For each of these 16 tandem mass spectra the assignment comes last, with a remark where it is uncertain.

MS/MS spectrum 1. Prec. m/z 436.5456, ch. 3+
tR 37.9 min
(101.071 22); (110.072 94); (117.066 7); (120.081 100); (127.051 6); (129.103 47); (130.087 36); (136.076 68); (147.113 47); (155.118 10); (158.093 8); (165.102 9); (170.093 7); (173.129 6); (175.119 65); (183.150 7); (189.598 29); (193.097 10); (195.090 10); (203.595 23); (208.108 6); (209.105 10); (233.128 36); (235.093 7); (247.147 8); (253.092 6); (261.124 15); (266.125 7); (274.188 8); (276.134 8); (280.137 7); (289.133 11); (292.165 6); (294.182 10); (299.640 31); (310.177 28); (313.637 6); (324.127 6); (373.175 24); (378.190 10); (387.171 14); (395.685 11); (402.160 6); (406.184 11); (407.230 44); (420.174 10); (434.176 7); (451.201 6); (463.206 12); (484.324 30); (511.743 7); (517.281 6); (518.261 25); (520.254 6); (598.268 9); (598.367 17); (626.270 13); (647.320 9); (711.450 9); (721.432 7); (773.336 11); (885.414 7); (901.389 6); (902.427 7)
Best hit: GS(-h2o)AAHGYFQPYK, probability 85%
Molecular formula: C62H82N16O16
Calculated mass: 1306.6095 Da
Error: +4.2 ppm
Bond coverage: 9 of 11
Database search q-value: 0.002
Peak annotations: immonium F = 120.081, immonium H = 110.072, immonium Y = 136.076, y1-H2O = 129.103, y1 = 147.113, y3 = 407.230, internal-PY-CO = 233.128, y1-NH3 = 130.087, y2 = 310.177, y4-NH3 = 518.261, b5²⁺ = 203.595, immonium Q = 101.071, internal-PY = 261.124, b8²⁺ = 387.171, b7 = 626.270, b6 = 463.206, b5 = 406.184, b8 = 773.336, internal-AH = 209.105, a5 = 378.190, internal-FQ = 276.134, internal-AHG = 266.125, y8-NH3²⁺ = 511.743, y7-NH3 = 885.414, a3 = 170.093, b2 = 127.051, b7²⁺ = 313.637, y4-H2O = 517.281, b9²⁺ = 451.201, y8²⁺ = 520.254, b9 = 901.389, y2-H2O = 292.165

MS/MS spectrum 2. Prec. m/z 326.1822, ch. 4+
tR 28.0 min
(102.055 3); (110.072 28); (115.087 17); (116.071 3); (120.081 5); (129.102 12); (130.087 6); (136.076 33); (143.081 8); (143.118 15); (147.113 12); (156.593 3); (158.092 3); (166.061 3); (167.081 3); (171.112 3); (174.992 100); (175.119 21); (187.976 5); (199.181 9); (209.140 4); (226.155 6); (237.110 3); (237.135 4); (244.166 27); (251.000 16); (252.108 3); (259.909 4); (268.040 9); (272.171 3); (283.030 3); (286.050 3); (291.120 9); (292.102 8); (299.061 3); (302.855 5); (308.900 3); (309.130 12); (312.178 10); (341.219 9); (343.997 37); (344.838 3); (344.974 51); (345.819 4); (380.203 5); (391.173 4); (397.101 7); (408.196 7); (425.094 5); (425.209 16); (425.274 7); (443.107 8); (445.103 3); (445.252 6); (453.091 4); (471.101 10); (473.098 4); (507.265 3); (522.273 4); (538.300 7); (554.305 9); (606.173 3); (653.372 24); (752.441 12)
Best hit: AAVGNHVVELHR, probability 99%
Molecular formula: C56H92N20O16
Calculated mass: 1300.7000 Da
Error: -0.2 ppm
Bond coverage: 7 of 11
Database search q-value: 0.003
Peak annotations: immonium H = 110.072, y5 = 653.372, y1 = 175.119, a2 = 115.087, y6 = 752.441, internal-GNH = 309.130, y2 = 312.178, y4 = 554.305, b2 = 143.081, internal-VGNH = 408.196, y7²⁺ = 445.252, y9-NH3²⁺ = 522.273, y1-NH3 = 158.092, y2²⁺ = 156.593, immonium E = 102.055

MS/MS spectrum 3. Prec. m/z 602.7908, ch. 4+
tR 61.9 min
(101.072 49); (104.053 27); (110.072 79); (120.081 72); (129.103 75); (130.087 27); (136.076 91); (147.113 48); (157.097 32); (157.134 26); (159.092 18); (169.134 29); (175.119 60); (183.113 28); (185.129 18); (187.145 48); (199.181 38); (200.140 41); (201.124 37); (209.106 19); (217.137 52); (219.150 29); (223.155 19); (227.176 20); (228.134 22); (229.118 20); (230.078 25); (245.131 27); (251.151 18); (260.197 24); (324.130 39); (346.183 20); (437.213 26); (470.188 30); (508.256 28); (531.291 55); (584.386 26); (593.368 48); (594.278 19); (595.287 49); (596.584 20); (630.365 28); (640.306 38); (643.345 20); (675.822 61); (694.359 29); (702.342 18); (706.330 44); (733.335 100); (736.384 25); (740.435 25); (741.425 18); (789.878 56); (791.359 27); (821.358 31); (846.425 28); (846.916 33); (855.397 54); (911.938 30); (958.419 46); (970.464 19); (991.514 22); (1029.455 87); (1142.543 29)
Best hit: VGSDNLLMIN(deam)AHIAHDC(cam)TVGNR, probability 99%
Molecular formula: C99H162N32O34S2
Calculated mass: 2407.1373 Da
Error: -1.3 ppm
Bond coverage: 14 of 21
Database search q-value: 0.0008
Peak annotations: y13²⁺ = 733.335, y9 = 1029.455, immonium H = 110.072, a2 = 129.103, y12²⁺ = 675.822, y1 = 175.119, y14²⁺ = 789.878, y15²⁺ = 855.397, y8 = 958.419, y6 = 706.330, internal-N(deam)AH = 324.130, y11²⁺ = 640.306, b2 = 157.097, y7 = 821.358, y16²⁺ = 911.938, y10 = 1142.543, immonium M = 104.053, internal-IN(deam)AH = 437.213, y3 = 346.183

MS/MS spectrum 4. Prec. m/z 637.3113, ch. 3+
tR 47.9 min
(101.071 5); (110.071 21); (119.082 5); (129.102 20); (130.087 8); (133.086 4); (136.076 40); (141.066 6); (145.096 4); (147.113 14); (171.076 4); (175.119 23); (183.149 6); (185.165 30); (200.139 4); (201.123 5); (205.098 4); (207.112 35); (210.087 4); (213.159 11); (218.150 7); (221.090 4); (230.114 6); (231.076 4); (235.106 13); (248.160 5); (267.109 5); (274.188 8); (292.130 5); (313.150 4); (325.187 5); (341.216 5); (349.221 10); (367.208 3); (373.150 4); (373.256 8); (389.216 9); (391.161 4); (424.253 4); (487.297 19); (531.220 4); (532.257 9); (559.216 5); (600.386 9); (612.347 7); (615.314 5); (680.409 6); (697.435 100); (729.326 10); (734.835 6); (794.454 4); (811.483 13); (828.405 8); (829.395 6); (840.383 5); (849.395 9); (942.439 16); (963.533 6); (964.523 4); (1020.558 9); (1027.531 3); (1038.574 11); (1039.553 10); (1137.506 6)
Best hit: VLTQTMVTSADEGGLHTK plus a sodium ion in place of a proton (+21.982 Da), site not determined, probability 40%
Peak annotations: a2 = 185.165, immonium H = 110.071, y1-H2O = 129.102, y1 = 147.113, b2 = 213.159, y16²⁺ = 849.395, y1-NH3 = 130.087, y6 = 612.347, y11 = 1137.506, y14²⁺ = 734.835, y2 = 248.160, y16-H2O²⁺ = 840.383, immonium Q = 101.071, b4-H2O = 424.253, y3-H2O = 367.208

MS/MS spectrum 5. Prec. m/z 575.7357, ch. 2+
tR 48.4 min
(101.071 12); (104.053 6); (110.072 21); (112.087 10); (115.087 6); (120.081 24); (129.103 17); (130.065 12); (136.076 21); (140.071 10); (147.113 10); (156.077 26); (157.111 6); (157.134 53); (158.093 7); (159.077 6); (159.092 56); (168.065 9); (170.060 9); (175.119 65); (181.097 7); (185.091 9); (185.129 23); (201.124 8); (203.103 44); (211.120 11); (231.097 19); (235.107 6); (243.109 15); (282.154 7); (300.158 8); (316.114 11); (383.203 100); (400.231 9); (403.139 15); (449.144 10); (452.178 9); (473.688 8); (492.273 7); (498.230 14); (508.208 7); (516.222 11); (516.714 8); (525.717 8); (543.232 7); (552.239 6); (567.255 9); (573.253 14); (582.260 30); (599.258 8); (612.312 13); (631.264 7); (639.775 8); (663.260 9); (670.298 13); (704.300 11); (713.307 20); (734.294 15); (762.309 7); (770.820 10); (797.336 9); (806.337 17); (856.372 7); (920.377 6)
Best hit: TEWAM(ox)LC(cam)SH, probability 98%
Molecular formula: C48H71N13O16S2
Calculated mass: 1149.4583 Da
Error: -1.3 ppm
Bond coverage: 7 of 8
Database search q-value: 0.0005
Peak annotations: immonium W = 159.092, a2 = 203.103, y1 = 156.077, immonium H = 110.072, b2 = 231.097, y2 = 243.109, y3 = 403.139, y6 = 734.294, y6-CH4SO = 670.298, y4 = 516.222, y5 = 663.260, y5-CH4SO = 599.258, y7-CH4SO = 856.372, y7 = 920.377, immonium M = 104.053

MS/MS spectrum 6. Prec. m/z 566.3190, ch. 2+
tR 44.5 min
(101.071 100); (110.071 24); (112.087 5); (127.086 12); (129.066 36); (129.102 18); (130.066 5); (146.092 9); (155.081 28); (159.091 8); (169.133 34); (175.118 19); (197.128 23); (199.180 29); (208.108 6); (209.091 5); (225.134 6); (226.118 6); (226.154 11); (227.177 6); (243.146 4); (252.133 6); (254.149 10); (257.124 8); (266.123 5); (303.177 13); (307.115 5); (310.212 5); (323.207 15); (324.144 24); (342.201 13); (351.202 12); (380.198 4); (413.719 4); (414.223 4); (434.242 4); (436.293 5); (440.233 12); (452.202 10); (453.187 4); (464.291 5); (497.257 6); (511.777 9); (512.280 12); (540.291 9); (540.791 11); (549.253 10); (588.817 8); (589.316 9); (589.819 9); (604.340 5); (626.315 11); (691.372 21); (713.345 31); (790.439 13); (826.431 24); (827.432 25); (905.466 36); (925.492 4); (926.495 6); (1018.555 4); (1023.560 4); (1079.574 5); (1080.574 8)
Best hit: LLDVSTQTVR, probability 99%
Molecular formula: C48H86N14O17
Calculated mass: 1130.6295 Da
Error: -5.4 ppm
Bond coverage: 6 of 9
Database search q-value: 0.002
Peak annotations: immonium Q = 101.071, y8 = 905.466, a2 = 199.180, y6 = 691.372, y1 = 175.118, y7 = 790.439, b3 = 342.201, b2 = 227.177, immonium R-NH3 = 112.087, y5 = 604.340, y9 = 1018.555

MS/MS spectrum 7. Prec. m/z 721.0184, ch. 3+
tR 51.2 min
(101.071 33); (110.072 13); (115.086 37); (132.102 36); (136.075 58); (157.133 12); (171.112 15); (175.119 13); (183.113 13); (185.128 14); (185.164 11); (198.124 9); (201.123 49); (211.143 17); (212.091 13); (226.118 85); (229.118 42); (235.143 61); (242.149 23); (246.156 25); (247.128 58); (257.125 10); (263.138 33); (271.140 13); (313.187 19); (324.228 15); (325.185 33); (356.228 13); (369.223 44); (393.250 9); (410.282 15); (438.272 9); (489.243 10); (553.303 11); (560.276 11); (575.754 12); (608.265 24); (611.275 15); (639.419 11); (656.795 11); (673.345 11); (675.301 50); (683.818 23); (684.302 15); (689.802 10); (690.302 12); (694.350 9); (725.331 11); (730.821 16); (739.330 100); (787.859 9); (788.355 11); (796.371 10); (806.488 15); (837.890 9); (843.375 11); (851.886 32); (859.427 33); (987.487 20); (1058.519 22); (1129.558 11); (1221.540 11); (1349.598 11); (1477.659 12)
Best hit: VYAGNEH(cam)NHAAQQPQVLDI, probability 35%; alternatively VYAGNEHNH(cam)AAQQPQVLDI, probability 35%
Peak annotations (best match): b13²⁺ = 739.330, internal-QP = 226.118, a2 = 235.143, y2 = 247.128, immonium Y = 136.075, b12²⁺ = 675.301, y2-H2O = 229.118, y1 = 132.102, immonium Q = 101.071, b2 = 263.138, internal-PQV = 325.185, b15²⁺ = 851.886, b13-NH3²⁺ = 730.821, b11²⁺ = 611.275, immonium H = 110.072, internal-AAQ = 271.140, b13 = 1477.659, b10²⁺ = 575.754, b14²⁺+i = 788.355, b11 = 1221.540, b12 = 1349.598, b15-NH3²⁺ = 843.375, internal-QQ = 257.125, b14²⁺ = 787.859, internal-QP-CO = 198.124, internal-PQVL = 438.272

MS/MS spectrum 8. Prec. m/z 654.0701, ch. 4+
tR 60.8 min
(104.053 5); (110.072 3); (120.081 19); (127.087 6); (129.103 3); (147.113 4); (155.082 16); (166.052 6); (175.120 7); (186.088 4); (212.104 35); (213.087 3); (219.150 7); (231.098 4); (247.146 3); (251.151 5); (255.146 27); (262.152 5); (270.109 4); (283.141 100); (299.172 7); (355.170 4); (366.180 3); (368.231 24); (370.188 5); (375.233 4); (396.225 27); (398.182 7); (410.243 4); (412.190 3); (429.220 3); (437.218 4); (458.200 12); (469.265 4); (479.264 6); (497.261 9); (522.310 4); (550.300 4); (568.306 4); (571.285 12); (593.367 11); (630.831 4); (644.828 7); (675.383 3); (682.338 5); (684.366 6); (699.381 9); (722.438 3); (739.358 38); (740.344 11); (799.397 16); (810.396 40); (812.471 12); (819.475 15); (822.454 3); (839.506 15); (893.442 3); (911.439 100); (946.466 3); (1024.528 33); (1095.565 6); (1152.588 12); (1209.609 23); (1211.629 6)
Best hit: unidentified

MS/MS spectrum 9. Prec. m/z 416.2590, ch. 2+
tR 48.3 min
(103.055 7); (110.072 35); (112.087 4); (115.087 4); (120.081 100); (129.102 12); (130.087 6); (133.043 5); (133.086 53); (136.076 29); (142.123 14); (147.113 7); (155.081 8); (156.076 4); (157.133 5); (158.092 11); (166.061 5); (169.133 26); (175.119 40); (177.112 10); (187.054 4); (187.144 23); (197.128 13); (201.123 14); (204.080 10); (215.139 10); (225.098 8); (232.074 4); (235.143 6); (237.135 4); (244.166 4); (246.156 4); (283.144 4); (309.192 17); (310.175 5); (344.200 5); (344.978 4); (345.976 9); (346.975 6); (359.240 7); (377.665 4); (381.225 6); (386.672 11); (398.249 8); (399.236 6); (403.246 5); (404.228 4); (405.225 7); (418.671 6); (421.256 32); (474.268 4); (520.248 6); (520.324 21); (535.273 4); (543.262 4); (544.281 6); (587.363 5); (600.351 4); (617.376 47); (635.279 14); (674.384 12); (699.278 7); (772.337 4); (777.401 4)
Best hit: ITPVFVR, probability 95%
Molecular formula: C40H66N10O9
Calculated mass: 830.5014 Da
Error: +2.4 ppm
Bond coverage: 4 of 6
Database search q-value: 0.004
Peak annotations: immonium F = 120.081, y5 = 617.376, y1 = 175.119, y3 = 421.256, a2 = 187.144, y4 = 520.324, y5²⁺ = 309.192, b2-H2O = 197.128, y1-NH3 = 158.092, b2 = 215.139, y3-H2O = 403.246, immonium R-NH3 = 112.087, y3-NH3 = 404.228, y5-NH3 = 600.351

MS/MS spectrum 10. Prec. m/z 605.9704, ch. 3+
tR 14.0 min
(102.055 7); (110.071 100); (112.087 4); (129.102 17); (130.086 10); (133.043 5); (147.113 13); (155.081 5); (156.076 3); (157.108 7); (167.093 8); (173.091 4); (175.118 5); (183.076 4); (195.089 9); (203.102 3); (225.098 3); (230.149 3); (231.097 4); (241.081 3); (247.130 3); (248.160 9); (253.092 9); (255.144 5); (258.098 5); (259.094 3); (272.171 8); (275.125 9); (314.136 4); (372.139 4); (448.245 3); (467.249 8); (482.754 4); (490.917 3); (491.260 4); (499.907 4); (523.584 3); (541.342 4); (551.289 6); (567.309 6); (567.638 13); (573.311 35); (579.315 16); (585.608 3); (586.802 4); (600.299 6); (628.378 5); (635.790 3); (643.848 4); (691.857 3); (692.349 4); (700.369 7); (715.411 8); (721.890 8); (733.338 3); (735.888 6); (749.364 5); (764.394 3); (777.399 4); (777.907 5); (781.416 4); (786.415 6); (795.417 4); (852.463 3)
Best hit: RPVTGNNRS(ph)HALNATK, probability 85%; alternatively RPVT(ph)GNNRSHALNATK, probability 10%
Molecular formula: C71H123N28O26P
Calculated mass: 1814.8901 Da
Error: -0.4 ppm
Bond coverage: 5 of 15
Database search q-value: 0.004
Peak annotations (best match): immonium H = 110.071, parent-H3PO4³⁺ = 573.311, y1-H2O = 129.102, y1 = 147.113, y1-NH3 = 130.086, y2 = 248.160, b13-H3PO4²⁺ = 700.369, b10-H3PO4²⁺ = 551.289, b14-H3PO4²⁺ = 735.888, b15-H3PO4²⁺ = 786.415, parent-NH3³⁺ = 600.299, b13²⁺ = 749.364, internal-AT-H2O = 155.081, immonium R-NH3 = 112.087, y15-H3PO4²⁺ = 781.416, b11-H3PO4²⁺ = 586.802, b9-H3PO4²⁺ = 482.754, internal-AT = 173.091, b11²⁺ = 635.790, y2-H2O = 230.149, b8²⁺ = 448.245

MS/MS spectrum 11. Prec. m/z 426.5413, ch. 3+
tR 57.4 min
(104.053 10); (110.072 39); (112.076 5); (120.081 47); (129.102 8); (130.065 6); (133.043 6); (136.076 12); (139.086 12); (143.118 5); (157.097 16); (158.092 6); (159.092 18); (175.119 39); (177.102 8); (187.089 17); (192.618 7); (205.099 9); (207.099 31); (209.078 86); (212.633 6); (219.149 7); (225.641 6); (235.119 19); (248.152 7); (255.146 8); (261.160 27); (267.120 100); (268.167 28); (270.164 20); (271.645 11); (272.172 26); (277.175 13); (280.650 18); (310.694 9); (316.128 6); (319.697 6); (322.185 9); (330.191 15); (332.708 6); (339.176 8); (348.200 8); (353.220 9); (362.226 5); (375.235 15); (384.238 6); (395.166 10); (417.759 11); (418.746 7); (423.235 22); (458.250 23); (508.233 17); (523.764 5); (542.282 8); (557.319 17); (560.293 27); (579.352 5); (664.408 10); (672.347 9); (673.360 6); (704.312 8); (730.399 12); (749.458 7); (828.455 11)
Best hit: T(-h2o)MEGFGIHTFR, probability 55%; alternatively TME(-h2o)GFGIHTFR, probability 35%
Peak annotations (best match): immonium F = 120.081, immonium H = 110.072, y1 = 175.119, y4 = 560.293, y3 = 423.235, y4²⁺ = 280.650, a2 = 187.089, y6 = 730.399, y4-H2O²⁺ = 271.645, immonium M = 104.053, y2 = 322.185, y4-H2O = 542.282, y1-NH3 = 158.092, a3 = 316.128

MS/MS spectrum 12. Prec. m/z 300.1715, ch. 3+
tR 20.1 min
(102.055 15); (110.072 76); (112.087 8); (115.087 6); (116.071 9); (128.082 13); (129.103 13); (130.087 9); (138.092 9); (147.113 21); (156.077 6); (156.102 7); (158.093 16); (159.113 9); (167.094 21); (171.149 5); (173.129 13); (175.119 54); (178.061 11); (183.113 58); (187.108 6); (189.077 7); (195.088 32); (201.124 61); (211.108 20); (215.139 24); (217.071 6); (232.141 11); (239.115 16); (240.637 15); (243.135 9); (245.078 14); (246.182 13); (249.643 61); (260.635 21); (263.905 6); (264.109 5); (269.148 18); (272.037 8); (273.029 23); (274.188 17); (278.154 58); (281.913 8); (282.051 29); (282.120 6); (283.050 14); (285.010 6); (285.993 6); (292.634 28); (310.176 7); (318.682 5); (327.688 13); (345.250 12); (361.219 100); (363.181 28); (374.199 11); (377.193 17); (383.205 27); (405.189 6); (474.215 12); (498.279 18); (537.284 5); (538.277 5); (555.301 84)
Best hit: LEVGHSVR isolated at M+2, probability 99%
Molecular formula: C38H65N13O12
Calculated mass: 895.4876 Da
Bond coverage: 6 of 7
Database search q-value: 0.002
Peak annotations: y3 = 361.219, y5 = 555.301, immonium H = 110.072, y4²⁺ = 249.643, y5²⁺ = 278.154, y1 = 175.119, internal-GH = 195.088, y7-H2O²⁺ = 383.205, a2 = 215.139, internal-GH-CO = 167.094, y4 = 498.279, y5-H2O²⁺ = 269.148, y2 = 274.188, y1-NH3 = 158.093, y4-H2O²⁺ = 240.637, immonium E = 102.055, y6²⁺ = 327.688, internal-SV-CO = 159.113, b2 = 243.135, immonium R-NH3 = 112.087, internal-GHS = 282.120, internal-SV = 187.108, y5-NH3 = 538.277, internal-GHS-H2O = 264.109, y5-H2O = 537.284, y6-H2O²⁺ = 318.682

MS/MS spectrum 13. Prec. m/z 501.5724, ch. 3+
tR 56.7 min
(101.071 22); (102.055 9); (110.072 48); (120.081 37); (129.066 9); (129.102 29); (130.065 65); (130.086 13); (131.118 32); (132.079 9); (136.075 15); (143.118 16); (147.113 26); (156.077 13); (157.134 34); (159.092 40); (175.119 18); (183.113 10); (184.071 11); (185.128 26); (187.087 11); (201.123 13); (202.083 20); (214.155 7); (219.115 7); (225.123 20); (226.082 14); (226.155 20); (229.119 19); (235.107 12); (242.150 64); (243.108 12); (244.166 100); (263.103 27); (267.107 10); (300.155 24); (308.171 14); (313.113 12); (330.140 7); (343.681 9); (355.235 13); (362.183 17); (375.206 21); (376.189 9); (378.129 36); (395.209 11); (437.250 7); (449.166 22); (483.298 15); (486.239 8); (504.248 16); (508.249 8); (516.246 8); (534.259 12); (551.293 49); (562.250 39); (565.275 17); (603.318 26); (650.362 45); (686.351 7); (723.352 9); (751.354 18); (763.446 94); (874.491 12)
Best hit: GLHEAGWM(ox)VEMPK isolated at M+2, probability 98%
Molecular formula: C66H101N17O19S2
Calculated mass: 1499.6901 Da
Bond coverage: 10 of 12
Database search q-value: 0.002
Peak annotations: y2 = 244.166, immonium H = 110.072, immonium W = 159.092, y1-H2O = 129.102, y1 = 147.113, y5 = 603.318, y3 = 375.206, y2-H2O = 226.155, b7 = 751.354, b6 = 565.275, y4 = 504.248, a2 = 143.118, b3 = 308.171, y1-NH3 = 130.086, immonium E = 102.055, y4-H2O = 486.239, b5 = 508.249, y6-CH4SO = 686.351, b4²⁺ = 219.115

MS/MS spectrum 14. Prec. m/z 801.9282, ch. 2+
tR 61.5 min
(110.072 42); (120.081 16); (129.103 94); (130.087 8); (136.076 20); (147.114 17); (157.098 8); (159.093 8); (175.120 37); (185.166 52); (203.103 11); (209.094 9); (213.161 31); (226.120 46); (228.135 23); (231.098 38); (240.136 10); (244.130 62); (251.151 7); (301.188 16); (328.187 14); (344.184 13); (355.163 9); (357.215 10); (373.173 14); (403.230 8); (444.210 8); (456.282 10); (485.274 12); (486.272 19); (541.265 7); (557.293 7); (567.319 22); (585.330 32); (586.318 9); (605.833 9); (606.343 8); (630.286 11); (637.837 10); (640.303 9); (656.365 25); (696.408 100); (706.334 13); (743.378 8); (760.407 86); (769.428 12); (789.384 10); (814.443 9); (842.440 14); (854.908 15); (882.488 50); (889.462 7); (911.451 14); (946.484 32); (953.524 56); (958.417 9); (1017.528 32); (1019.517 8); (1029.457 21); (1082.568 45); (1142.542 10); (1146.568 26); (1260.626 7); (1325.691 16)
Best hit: VLDKEAWPLM(ox)VER isolated at M+1, probability 95%
Molecular formula: C72H116N18O21S
Calculated mass: 1600.8283 Da
Bond coverage: 8 of 12
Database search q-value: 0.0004
Peak annotations: y6-CH4SO = 696.408, y6 = 760.407, y8-CH4SO = 953.524, a2 = 185.166, y7-CH4SO = 882.488, y9-CH4SO = 1082.568, y1 = 175.120, y7 = 946.484, y8 = 1017.528, b5 = 585.330, b2 = 213.161, y9 = 1146.568, b6 = 656.365, b5-H2O = 567.319, y4-CH4SO = 486.272, y11-CH4SO = 1325.691, internal-DKE = 373.173, b7 = 842.440, b3 = 328.187, parent-CH4SO²⁺ = 769.428, y10²⁺ = 637.837, b4 = 456.282, internal-LDK = 357.215, internal-DKE-H2O = 355.163, y10-CH4SO²⁺ = 605.833, internal-DKEA = 444.210, immonium W = 159.093, y6-NH3 = 743.378, y3 = 403.230

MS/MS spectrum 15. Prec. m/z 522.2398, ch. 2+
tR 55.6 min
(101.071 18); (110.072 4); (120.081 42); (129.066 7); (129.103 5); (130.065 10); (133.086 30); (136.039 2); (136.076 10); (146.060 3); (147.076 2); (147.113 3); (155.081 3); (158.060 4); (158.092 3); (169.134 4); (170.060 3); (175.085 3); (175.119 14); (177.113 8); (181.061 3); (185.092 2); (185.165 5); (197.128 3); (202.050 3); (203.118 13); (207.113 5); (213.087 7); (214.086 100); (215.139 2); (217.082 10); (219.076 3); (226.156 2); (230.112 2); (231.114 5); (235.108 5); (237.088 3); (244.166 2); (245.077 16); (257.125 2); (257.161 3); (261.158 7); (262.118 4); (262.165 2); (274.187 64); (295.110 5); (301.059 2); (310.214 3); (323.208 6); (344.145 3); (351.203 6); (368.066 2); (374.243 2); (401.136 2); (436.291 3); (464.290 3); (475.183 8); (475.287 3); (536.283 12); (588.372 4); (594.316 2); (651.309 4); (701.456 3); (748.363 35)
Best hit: FM(ox)PDFDVR isolated at M+1, probability 99%
Molecular formula: C47H67N11O14S
Calculated mass: 1041.4590 Da
Bond coverage: 5 of 7
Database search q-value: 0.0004
Peak annotations: y2 = 274.187, immonium F = 120.081, y6 = 748.363, y1 = 175.119, y4 = 536.283, internal-PDFD = 475.183, b2 = 295.110, b2-CH4SO = 231.114, y5 = 651.309, y2-NH3 = 257.161, y1-NH3 = 158.092

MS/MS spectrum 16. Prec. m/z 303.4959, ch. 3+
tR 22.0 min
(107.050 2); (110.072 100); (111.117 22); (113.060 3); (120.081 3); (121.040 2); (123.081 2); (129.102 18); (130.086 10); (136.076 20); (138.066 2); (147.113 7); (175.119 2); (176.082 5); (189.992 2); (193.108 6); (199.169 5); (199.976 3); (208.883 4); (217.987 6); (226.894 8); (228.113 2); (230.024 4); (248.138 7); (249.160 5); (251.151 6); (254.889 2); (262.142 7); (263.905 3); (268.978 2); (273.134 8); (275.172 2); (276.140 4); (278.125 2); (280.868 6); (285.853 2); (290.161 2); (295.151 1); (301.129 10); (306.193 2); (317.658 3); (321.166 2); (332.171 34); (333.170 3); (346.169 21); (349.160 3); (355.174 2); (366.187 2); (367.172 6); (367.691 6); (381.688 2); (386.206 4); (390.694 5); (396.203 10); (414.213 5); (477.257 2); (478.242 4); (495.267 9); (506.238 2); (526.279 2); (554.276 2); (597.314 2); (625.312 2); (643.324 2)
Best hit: no reliable match

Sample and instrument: The proteins underwent trypsin digestion. Instrument: Q Exactive HF (fragmentation by HCD).